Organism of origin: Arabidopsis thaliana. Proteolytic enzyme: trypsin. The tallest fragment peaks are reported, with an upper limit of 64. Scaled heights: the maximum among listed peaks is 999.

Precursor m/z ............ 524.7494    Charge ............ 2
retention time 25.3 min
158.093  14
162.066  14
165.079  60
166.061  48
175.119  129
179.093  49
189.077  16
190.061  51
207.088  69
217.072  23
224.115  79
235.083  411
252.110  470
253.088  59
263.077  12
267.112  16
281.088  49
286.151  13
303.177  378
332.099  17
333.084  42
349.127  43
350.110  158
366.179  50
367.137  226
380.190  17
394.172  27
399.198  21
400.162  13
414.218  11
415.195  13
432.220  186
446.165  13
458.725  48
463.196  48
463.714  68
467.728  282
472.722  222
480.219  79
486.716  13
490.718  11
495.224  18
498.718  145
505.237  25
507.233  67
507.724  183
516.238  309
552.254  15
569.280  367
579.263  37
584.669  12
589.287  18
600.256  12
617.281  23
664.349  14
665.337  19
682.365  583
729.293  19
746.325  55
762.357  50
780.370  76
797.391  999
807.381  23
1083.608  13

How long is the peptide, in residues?
Residues: 8.

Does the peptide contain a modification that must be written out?
Negative.

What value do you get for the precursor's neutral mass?
Taking the proton mass 1.00728 off the m/z and then multiplying by 2 gives 1047.484 Da.

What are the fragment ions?
175.119 = y1; 303.177 = y2; 432.220 = y3; 569.280 = y4; 682.365 = y5; 797.391 = y6; 399.198 = y6^2+; 467.728 = y7^2+; 252.110 = b2; 367.137 = b3; 480.219 = b4; 617.281 = b5; 746.325 = b6; 158.093 = y1-NH3; 286.151 = y2-NH3; 415.195 = y3-NH3; 552.254 = y4-NH3; 664.349 = y5-H2O; 665.337 = y5-NH3; 780.370 = y6-NH3; 458.725 = y7-H2O^2+; 235.083 = b2-NH3; 349.127 = b3-H2O; 350.110 = b3-NH3; 463.196 = b4-NH3; 600.256 = b5-NH3; 729.293 = b6-NH3; 224.115 = a2; 589.287 = a5; 516.238 = precursor-NH3^2+; 366.179 = int(HDL); 380.190 = int(LHE); 495.224 = int(DLHE)

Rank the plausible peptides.
1) NHDLHEQR (99%)

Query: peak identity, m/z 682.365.
The annotation at m/z 682.365 is y5, which stands for the last 5 residues (LHEQR), charge 1+.

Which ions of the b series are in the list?
b2, b3, b4, b5 and b6.

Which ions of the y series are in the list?
y1, y2, y3, y4, y5, y6 and y7.